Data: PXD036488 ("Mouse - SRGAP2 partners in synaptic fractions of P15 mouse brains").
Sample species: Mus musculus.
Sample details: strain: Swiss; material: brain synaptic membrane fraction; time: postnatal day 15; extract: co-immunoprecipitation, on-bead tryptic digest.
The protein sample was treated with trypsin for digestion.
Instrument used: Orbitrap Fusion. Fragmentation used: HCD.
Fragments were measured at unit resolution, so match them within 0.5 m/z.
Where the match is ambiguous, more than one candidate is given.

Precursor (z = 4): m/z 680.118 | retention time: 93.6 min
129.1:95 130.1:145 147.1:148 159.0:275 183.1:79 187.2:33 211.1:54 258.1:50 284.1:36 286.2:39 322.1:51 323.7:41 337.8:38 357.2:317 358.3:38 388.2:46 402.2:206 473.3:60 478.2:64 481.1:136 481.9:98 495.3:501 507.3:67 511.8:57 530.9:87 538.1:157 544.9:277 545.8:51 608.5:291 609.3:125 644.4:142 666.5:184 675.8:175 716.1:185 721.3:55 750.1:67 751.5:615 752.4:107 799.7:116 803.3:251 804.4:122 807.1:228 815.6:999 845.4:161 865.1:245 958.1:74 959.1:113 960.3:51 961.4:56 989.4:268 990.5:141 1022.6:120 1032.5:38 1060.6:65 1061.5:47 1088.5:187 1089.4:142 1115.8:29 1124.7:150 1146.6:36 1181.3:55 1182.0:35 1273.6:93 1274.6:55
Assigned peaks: y1-H2O 129.1, y1-NH3 130.1, y1 147.1, Imm-W 159.0, b3 322.1, b6²⁺ 337.8, y3 357.2, y3 isotope 358.3, b7²⁺ 402.2, b4 478.2, b8²⁺ or y8²⁺ 495.3, b9²⁺ 544.9, b11²⁺ 644.4, y11²⁺ 666.5, prec-H2O⁴⁺ 675.8, y12²⁺ 716.1, y13²⁺ 751.5, y20³⁺ 799.7, b7 803.3, b7 isotope 804.4, y14²⁺ 815.6, y21³⁺ 845.4, y15²⁺ or b15²⁺ 865.1, y16²⁺ 958.1, y8 or b8 989.4, y17²⁺ 1022.6, b9 1088.5, b9 isotope 1089.4, b19²⁺ 1124.7, b20²⁺ 1181.3
Leading candidate: [Acetyl]-AAHRPVEWVQAVVSRFDEQLPIK - confident, 99%
Chemical formula: C124H193N35O34 | Matched intensity: 70% | Protein match: Neurofibromin (Nf1, Q04690) | Protein positions: 2-24 | Species: Mus musculus